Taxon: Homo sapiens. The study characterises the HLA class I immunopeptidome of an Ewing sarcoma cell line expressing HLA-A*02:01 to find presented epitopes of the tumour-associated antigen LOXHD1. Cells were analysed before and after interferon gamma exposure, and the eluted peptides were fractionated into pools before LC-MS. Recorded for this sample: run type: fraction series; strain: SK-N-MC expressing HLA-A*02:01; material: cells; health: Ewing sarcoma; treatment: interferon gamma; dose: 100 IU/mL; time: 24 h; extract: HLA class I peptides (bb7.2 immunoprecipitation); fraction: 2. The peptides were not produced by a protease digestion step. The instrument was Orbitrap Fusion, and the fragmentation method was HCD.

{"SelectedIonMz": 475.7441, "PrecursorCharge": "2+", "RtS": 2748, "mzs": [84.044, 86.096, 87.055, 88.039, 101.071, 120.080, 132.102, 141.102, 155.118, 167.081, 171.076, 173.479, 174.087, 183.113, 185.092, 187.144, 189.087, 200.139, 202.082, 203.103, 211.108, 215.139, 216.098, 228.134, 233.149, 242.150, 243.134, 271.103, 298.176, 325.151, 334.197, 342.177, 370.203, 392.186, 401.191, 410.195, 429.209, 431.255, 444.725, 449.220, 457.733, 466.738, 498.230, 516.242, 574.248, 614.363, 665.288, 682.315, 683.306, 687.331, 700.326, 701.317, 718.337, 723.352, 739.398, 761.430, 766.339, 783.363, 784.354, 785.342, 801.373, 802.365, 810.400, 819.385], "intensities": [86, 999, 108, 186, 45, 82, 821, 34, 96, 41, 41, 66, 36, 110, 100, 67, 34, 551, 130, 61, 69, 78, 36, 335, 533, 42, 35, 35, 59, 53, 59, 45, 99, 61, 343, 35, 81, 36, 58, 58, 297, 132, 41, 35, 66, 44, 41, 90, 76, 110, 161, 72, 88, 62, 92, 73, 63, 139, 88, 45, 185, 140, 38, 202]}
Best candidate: NLNSSTTTL - secure, 99%
Mods: none
Precursor error: +2.1 ppm
Share of listed intensity explained: 64%
Protein match: NADH-ubiquinone oxidoreductase chain 2 (MT-ND2, P03891)
Residues: 220-228
Species: Homo sapiens
Observed mass: 949.474 Da
Order not shown by the fragments: N1-L2
Peak annotations:
ion	m/z
Imm-L/I	86.10
a(1)+	87.06
y(1)+	132.10
internal ST-H2O	171.08
internal NS-CO	174.09
internal TT-H2O	185.09
internal ST	189.09
a(2)+	200.14
internal NS	202.08
internal TT	203.10
b(2)-NH3+	211.11
y(2)-H2O+	215.14
b(2)+	228.13
y(2)+	233.15
b(3)-NH3+	325.15
y(3)+	334.20
b(3)+	342.18
b(4)+	429.21
precursor-H2O++	466.74
b(5)-H2O+	498.23
b(5)+	516.24
b(7)-H2O+	700.33
b(7)-NH3+	701.32
b(7)+	718.34
y(7)+	723.35
b(8)-H2O+	801.37
b(8)-NH3+	802.37
b(8)+	819.39